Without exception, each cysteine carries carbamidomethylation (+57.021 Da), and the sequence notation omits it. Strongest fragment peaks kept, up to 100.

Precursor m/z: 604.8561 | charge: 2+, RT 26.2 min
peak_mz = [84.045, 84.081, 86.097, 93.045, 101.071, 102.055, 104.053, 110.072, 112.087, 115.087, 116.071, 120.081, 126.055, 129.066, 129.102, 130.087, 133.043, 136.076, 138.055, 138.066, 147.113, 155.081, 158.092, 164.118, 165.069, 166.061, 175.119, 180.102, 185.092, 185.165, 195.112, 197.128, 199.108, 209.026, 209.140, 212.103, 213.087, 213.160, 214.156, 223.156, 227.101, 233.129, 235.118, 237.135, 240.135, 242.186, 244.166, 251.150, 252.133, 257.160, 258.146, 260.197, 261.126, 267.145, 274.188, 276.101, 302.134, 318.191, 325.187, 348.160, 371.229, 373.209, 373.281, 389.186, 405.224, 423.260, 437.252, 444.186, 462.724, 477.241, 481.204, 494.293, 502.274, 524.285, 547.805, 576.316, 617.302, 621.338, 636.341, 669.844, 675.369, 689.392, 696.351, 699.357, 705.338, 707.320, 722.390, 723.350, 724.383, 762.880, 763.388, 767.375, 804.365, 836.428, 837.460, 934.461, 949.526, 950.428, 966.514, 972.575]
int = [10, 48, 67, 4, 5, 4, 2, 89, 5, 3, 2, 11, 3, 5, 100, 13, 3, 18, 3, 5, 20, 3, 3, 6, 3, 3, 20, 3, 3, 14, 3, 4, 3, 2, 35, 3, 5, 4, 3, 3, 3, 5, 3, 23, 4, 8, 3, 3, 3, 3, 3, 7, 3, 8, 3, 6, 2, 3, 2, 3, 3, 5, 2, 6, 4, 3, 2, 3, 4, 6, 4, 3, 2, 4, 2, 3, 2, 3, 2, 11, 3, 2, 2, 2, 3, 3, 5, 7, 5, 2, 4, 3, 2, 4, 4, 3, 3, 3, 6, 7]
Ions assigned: 147.11 = y1 +K, 260.20 = y2 +I, 373.28 = y3 +I, 437.25 = y8^2, 972.58 = y9 +V, 237.14 = b2 +HV, 723.35 = b7, 836.43 = b8 +L, 129.10 = y1-H2O, 130.09 = y1-NH3, 242.19 = y2-H2O, 371.23 = y7-NH3^2, 318.19 = b3-H2O, 705.34 = b7-H2O, 209.14 = a2, 84.08 = Imm-K-NH3, 86.10 = Imm-L/I, 110.07 = Imm-H
Call: HVVDGNTLIIK
Reliability: very strong
Not ruled out: none
PTMs: none; Chemical formula: C54H93N15O16; Precursor error: +4.3 ppm; Explained intensity: 56%; Bond coverage: 6 of 10; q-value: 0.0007; Precursor neutral mass: 1207.698 Da

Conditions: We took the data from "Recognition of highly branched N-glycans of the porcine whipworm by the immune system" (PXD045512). This one is from Trichuris suis. Proteins were cut into peptides with trypsin. Measured on Q Exactive.